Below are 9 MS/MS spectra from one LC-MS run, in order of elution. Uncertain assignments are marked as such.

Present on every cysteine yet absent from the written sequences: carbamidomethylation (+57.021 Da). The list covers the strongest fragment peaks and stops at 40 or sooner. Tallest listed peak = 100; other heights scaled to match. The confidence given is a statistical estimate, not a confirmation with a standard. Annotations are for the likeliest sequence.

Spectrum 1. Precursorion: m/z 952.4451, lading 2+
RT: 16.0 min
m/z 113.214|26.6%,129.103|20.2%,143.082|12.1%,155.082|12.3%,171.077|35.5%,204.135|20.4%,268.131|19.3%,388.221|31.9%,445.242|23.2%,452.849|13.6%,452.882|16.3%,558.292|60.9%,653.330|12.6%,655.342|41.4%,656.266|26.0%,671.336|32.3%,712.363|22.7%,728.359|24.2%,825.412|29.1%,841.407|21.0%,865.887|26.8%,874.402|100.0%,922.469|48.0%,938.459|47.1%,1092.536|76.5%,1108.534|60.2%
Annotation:
129.103	a2
143.082	GP[Oxidation]-CO internal
155.082	GP internal
171.077	GP[Oxidation] internal
204.135	y2
268.131	P[Oxidation]GP internal
388.221	y4
445.242	y5
558.292	y6
655.342	y7
712.363	y8
825.412	y9
865.887	y19-NH3++
874.402	y19++
922.469	y10
1092.536	y12
Likeliest peptide: VGP[Oxidation]P[Oxidation]GSNGNP[Oxidation]GPP[Oxidation]GPP[Oxidation]GPSGK, 0.25 / VGPP[Oxidation]GSNGNP[Oxidation]GP[Oxidation]P[Oxidation]GPP[Oxidation]GPSGK, 0.20 / VGPP[Oxidation]GSNGNP[Oxidation]GPP[Oxidation]GP[Oxidation]P[Oxidation]GPSGK, 0.15 / other, 0.40

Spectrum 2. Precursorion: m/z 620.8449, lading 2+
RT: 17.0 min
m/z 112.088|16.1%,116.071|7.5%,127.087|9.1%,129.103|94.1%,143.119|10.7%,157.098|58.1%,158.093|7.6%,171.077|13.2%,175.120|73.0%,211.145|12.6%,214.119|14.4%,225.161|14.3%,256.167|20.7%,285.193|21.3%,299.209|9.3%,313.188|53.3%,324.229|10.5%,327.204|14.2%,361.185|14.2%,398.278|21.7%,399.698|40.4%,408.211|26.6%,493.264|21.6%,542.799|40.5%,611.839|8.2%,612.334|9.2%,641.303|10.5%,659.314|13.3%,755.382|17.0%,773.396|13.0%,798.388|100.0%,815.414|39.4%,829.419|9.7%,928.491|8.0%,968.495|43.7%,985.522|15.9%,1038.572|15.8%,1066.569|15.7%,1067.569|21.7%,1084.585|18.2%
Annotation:
112.088	Imm-R-NH3
129.103	a2
157.098	b2
158.093	y1-NH3
171.077	P[Oxidation]G internal
175.120	y1
256.167	b3
285.193	a4
313.188	b4
361.185	y3
399.698	y7-NH3++
408.211	y7++
493.264	y9++
542.799	y10++
611.839	precursor-H2O++
612.334	precursor-NH3++
641.303	P[Oxidation]GQRGE internal
798.388	y7-NH3
815.414	y7
968.495	y9-NH3
985.522	y9
1038.572	a11
1066.569	b11
1067.569	y10-NH3
1084.585	y10
Likeliest peptide: GVVGLP[Oxidation]GQRGER, 0.70 / other, 0.30

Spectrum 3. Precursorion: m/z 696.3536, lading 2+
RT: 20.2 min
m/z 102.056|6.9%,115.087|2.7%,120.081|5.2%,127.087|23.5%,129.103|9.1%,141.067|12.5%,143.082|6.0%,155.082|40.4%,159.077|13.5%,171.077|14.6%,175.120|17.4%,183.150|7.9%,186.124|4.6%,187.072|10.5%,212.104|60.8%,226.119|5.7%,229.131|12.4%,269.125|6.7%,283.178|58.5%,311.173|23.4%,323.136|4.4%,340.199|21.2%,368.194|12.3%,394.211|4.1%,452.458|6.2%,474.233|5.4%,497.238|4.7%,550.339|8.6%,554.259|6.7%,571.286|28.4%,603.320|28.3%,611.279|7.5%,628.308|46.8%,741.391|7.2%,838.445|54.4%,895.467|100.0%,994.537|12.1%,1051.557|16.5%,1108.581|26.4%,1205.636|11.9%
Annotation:
102.056	Imm-E
127.087	PG-CO internal
143.082	P[Oxidation]G-CO internal
155.082	PG internal
159.077	a2
171.077	P[Oxidation]G internal
175.120	y1
187.072	b2
212.104	PGG internal
311.173	PGGV internal
323.136	b4-H2O
368.194	PGGVG internal
474.233	y4
497.238	b6
554.259	b7
571.286	y5
603.320	y13++
611.279	y6-NH3
628.308	y6
741.391	y7
838.445	y8
895.467	y9
994.537	y10
1051.557	y11
1108.581	y12
1205.636	y13
Likeliest peptide: GEPGGVGPIGPP[Oxidation]GER, 0.70 / other, 0.30

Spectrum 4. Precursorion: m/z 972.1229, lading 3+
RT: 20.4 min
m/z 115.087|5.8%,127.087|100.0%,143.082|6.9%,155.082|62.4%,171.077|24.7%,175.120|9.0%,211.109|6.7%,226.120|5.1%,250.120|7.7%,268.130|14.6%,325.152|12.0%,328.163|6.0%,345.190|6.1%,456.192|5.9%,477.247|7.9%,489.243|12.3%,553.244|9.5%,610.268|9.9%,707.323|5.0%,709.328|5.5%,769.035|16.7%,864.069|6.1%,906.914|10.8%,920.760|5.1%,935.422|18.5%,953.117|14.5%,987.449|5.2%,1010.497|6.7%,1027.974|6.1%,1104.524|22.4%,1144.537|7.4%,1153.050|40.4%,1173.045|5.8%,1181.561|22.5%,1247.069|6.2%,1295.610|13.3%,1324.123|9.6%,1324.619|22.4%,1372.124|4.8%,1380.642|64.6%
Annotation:
127.087	a2
143.082	P[Oxidation]G-CO internal
155.082	b2
171.077	P[Oxidation]G internal
175.120	y1
211.109	PP[Oxidation] internal
226.120	AGP internal
250.120	b3-H2O
268.130	b3
325.152	b4
328.163	y3-NH3
345.190	y3
456.192	P[Oxidation]GPMG internal
489.243	y5
553.244	b6
610.268	b7
707.323	b8
906.914	y19++
920.760	y30+++
935.422	y20++
953.117	y31+++
987.449	y11
1104.524	y24++
1144.537	y25-NH3++
1153.050	y25++
1173.045	y26-NH3++
1181.561	y26++
1295.610	y28++
1324.123	y29++
1324.619	y29++ isotope
1372.124	y30-NH3++
1380.642	y30++
Likeliest peptide: GPP[Oxidation]GPMGPPGLAGPP[Oxidation]GESGREGAP[Oxidation]GAEGSP[Oxidation]GR, 0.35 / other, 0.65

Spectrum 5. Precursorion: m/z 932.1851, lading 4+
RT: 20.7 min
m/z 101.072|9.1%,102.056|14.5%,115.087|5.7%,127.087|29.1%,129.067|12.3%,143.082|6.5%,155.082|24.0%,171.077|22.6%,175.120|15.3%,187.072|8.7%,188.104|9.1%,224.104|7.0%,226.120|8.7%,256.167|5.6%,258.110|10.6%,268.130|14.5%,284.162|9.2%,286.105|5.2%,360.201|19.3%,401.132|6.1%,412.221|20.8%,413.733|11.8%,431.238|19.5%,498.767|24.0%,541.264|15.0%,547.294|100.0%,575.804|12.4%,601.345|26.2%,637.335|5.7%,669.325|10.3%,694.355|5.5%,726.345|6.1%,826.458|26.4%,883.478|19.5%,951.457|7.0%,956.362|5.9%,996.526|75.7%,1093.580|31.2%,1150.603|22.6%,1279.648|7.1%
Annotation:
101.072	a2
102.056	Imm-E
127.087	GP-CO internal
129.067	b2
143.082	P[Oxidation]G-CO internal
155.082	GP internal
171.077	P[Oxidation]G internal
175.120	y1
187.072	GE internal
226.120	PQ internal
258.110	b3
268.130	GPP[Oxidation] internal
284.162	P[Oxidation]GL internal
286.105	P[Oxidation]GD internal
360.201	y3
401.132	P[Oxidation]GDD internal
412.221	P[Oxidation]GLQ internal
413.733	y8++
431.238	y4
498.767	y10++
541.264	b6
547.294	y11++
575.804	y12++
601.345	y6
669.325	b7
726.345	b8
826.458	y8
883.478	y9
951.457	b11
996.526	y10
1093.580	y11
1150.603	y12
1279.648	y13
Likeliest peptide: AGEP[Oxidation]GLQGPAGP[Oxidation]P[Oxidation]GEKGEP[Oxidation]GDDGPSGAEGPP[Oxidation]GPQGLAGQR, 0.20 / AGEP[Oxidation]GLQGPAGPP[Oxidation]GEKGEP[Oxidation]GDDGP[Oxidation]SGAEGPP[Oxidation]GPQGLAGQR, 0.15 / other, 0.65

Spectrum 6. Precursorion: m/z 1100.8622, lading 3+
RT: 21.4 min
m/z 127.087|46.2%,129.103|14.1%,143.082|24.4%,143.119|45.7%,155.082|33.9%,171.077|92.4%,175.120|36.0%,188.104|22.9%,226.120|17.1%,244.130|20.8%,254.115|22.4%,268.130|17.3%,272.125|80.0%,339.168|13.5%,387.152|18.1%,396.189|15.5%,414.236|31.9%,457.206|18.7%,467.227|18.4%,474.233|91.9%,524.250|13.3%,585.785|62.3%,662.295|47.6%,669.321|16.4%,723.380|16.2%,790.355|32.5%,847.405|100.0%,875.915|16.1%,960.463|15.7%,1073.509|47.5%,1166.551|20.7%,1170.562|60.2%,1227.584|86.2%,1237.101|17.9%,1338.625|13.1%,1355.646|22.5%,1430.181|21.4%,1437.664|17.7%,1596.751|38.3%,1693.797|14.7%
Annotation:
127.087	GP-CO internal
143.082	P[Oxidation]G-CO internal
143.119	a2
155.082	GP internal
171.077	P[Oxidation]G internal
175.120	y1
226.120	GPA internal
254.115	P[Oxidation]GT-H2O internal
268.130	GPP[Oxidation] internal
272.125	P[Oxidation]GT internal
339.168	AGPP[Oxidation] internal
387.152	P[Oxidation]GTD internal
396.189	QGPP[Oxidation] internal
457.206	y4-NH3
467.227	PP[Oxidation]GAQ internal
474.233	y4
524.250	PP[Oxidation]GAQG internal
585.785	y11++
662.295	y6
669.321	y13-H2O++
790.355	y7
847.405	y17++
875.915	y18++
960.463	y9
1073.509	y10
1170.562	y11
1227.584	y12
1237.101	y27++
1338.625	y13-NH3
1355.646	y13
1430.181	y31++
1596.751	y16
1693.797	y17
Likeliest peptide: GLP[Oxidation]GTP[Oxidation]GTDGPKGASGPAGPP[Oxidation]GAQGPP[Oxidation]GLQGMP[Oxidation]GER, 0.35 / other, 0.65

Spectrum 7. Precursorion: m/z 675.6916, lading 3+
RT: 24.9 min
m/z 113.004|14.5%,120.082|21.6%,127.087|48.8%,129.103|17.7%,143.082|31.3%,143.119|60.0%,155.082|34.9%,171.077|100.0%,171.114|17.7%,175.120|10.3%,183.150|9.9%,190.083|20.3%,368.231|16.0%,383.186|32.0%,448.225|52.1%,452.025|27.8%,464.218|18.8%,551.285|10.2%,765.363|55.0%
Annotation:
120.082	Imm-F
127.087	GP-CO internal
129.103	y1-H2O
143.082	P[Oxidation]G-CO internal
143.119	a2
155.082	GP internal
171.077	P[Oxidation]G internal
171.114	b2
383.186	y7++
448.225	y4
551.285	b6
765.363	y7
Likeliest peptide: GLP[Oxidation]GPP[Oxidation]GIKGP[Oxidation]AGIP[Oxidation]GFP[Oxidation]GMK, 0.20 / GLP[Oxidation]GP[Oxidation]P[Oxidation]GIKGPAGIP[Oxidation]GFP[Oxidation]GMK, 0.15 / other, 0.65

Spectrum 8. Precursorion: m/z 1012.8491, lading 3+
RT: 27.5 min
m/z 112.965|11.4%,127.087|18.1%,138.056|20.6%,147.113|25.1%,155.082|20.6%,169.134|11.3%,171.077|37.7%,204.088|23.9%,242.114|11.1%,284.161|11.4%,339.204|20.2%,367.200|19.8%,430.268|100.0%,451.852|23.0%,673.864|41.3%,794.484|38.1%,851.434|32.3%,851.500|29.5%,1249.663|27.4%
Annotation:
127.087	GP-CO internal
147.113	y1
155.082	GP internal
171.077	P[Oxidation]G internal
242.114	P[Oxidation]GA internal
284.161	b3
367.200	P[Oxidation]GPV internal
430.268	y4
673.864	y14++
794.484	y8
851.434	b9
851.500	y9
1249.663	y13
Likeliest peptide: GIP[Oxidation]GPVGEQGLP[Oxidation]GAAGQDGPP[Oxidation]GPMGPPGLP[Oxidation]GLK, 0.35 / other, 0.65

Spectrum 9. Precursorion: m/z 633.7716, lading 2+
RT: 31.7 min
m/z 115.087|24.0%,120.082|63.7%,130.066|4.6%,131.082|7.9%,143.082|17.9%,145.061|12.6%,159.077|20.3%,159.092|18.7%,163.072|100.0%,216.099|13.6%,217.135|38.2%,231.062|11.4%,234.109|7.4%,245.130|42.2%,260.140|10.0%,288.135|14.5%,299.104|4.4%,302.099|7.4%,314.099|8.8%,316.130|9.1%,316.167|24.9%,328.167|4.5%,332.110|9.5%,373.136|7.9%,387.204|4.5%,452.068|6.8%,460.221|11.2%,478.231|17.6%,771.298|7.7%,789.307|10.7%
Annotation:
115.087	a2
120.082	Imm-F
131.082	AS-CO internal
143.082	b2
145.061	y2-H2O
159.077	AS internal
159.092	Imm-W
163.072	y2
216.099	y3-H2O
217.135	PF-CO internal
231.062	DD internal
234.109	y3
245.130	PF internal
260.140	TW-CO internal
288.135	TW internal
302.099	ADD internal
314.099	DDT-H2O internal
316.130	WE internal
316.167	PFA internal
332.110	DDT internal
373.136	b4
460.221	y5-H2O
478.231	y5
771.298	b7-H2O
789.307	b7
Likeliest peptide: AADDTWEPFASG, 0.90
Modified residues: none
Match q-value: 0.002
Organism: Homo sapiens

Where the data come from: The material is from Homo sapiens. Laser microdissection of cartilage zones, in situ trypsin digestion with RapiGest, label-free data-dependent LC-MS/MS on Q Exactive with Dionex Ultimate 3000 nanoLC. Sample details: material: articular cartilage; extract: superficial zone. Digestion: trypsin. Spectrometer: Q Exactive.